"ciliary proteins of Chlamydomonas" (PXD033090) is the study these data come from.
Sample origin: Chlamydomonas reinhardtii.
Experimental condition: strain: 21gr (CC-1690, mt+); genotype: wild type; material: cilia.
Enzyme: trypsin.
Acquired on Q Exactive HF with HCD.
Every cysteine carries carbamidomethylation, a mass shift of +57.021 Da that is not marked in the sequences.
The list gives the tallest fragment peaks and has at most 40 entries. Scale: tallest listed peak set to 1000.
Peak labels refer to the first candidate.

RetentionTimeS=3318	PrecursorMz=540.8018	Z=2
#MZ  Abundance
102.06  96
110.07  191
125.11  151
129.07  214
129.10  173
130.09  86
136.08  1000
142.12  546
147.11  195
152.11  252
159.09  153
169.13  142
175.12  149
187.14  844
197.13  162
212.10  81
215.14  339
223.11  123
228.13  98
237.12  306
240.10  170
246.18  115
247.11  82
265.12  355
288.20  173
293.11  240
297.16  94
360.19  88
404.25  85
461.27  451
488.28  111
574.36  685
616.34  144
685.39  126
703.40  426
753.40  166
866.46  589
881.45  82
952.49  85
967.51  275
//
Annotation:
147.11	y1 +K
246.18	y2 +V
404.25	y4 +GT
461.27	y5 +G
574.36	y6 +L
703.40	y7 +E
866.46	y8 +Y
967.51	y9 +T
215.14	b2 +LT
129.10	y1-H2O
130.09	y1-NH3
685.39	y7-H2O
197.13	b2-H2O
360.19	b3-H2O
187.14	a2
228.13	int(LGG)
237.12	int(TY-CO)
247.11	int(TY-H2O)
265.12	int(TY)
293.11	int(YE)
102.06	imm. E
136.08	imm. Y
Candidate peptides:
  LTYELGGTVK (secure)
Mods: none | Error: +2.6 ppm | Protein match: ABC transporter domain-containing protein (CHLRE_14g618400v5, A0A2K3CXR7) | Protein's organism: Chlamydomonas reinhardtii | Neutral mass: 1079.589 Da | Residues the ladder does not order: G7-T8